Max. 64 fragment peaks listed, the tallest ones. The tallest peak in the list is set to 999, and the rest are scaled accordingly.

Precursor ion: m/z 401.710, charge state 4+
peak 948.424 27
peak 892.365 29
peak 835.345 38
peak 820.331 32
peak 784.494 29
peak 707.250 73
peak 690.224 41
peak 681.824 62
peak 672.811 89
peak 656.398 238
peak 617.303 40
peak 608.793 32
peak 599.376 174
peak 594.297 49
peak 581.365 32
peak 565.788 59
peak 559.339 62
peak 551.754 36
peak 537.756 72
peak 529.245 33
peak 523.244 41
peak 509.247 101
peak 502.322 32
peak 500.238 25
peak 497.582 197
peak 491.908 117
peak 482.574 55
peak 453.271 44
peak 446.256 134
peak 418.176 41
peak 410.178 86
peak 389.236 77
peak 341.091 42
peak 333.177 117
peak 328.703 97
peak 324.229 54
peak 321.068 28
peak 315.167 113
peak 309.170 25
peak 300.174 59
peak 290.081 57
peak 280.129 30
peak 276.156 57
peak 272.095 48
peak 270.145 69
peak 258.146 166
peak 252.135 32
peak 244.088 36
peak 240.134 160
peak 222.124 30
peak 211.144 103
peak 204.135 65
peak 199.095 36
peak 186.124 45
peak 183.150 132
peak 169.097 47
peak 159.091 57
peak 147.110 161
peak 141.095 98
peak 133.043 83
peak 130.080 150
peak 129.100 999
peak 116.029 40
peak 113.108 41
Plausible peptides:
1) LKEC[+57.0215]C[+57.0215]EKPLLE[+57.0215]K	doubtful, 35%
2) LKEC[+57.0215]C[+57.0215]EK[+57.0215]PLLEK	doubtful, 30%
3) LKEC[+57.0215]C[+57.0215]EKPLLEK[+57.0215]	doubtful, 10%
4) none of these	doubtful, 25%
The fragments leave the site open.
Interpreted peaks for the leading candidate: 133.04 is imm. C(cam), 147.11 is y1, 315.17 is y2-H2O, 324.23 is int(PLL), 328.70 is y5(2+), 333.18 is y2, 418.18 is int(KEC[+57.0215]), 446.26 is y3, 497.58 is y11(3+), 523.24 is b8(2+), 559.34 is y4, 608.79 is y9-NH3(2+), 617.30 is y9(2+), 656.40 is y5, 672.81 is y10-H2O(2+), 681.82 is y10(2+), 784.49 is y6, 820.33 is b6, 948.42 is b7

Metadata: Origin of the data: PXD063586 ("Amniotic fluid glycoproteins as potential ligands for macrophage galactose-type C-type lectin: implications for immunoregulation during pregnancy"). The sample material stems from Homo sapiens. The sample: material: amniotic fluid. Proteolytic enzyme: trypsin. MS used: Orbitrap Exploris 480.